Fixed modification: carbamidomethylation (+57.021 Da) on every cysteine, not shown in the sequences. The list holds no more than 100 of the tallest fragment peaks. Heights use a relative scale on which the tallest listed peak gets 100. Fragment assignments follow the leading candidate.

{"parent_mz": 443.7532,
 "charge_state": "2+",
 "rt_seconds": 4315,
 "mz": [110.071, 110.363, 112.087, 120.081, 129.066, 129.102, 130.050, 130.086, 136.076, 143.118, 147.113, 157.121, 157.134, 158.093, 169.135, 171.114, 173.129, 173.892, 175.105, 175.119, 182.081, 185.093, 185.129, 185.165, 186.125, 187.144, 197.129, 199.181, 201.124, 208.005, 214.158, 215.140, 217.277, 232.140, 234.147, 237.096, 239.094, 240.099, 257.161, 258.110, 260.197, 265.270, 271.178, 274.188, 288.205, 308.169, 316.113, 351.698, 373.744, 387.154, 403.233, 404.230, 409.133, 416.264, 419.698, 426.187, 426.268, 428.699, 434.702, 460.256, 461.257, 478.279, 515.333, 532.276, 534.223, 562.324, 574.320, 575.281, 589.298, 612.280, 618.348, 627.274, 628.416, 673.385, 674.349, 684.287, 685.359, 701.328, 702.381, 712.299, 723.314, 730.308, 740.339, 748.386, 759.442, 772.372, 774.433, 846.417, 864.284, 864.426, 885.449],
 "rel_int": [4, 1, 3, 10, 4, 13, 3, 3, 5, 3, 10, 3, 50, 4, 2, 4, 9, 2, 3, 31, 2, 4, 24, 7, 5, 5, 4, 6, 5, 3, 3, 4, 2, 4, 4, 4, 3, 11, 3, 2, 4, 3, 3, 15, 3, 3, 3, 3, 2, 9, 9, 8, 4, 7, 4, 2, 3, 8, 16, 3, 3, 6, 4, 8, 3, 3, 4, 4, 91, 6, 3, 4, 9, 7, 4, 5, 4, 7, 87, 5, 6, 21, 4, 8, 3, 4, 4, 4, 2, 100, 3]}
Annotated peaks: 175.119 y1 +R, 274.188 y2 +V, 403.233 y3 +E, 532.276 y4 +E, 589.298 y5 +G, 702.381 y6 +L, 351.698 y6++, 185.129 b2 +AL, 158.093 y1-NH3, 257.161 y2-NH3, 685.359 y6-NH3, 157.134 a2, 143.118 int LG-CO, 171.114 int LG, 316.113 int GEE, 112.087 immonium R-NH3
Possible peptides:
1) ALLGEEVR (confidence 99%)
Formula: C38H67N11O13
Monoisotopic mass: 885.4920 Da
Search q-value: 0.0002
Source protein: cGMP-dependent protein kinase egl-4 (egl-4, O76360)
Taxon: Caenorhabditis elegans
Order not fixed by the main ion series: A1-L2

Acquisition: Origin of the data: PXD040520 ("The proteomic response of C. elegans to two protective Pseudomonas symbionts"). The biological material was derived from Caenorhabditis elegans. Sample conditions: material: whole body; genotype: wild type; treatment: Pseudomonas lurida MYb11; time: 12 h post L4 (young adult); medium: peptone-free medium plates. Protein cleavage by trypsin. Peptides were fragmented with HCD and the spectra were recorded on Orbitrap Fusion Lumos.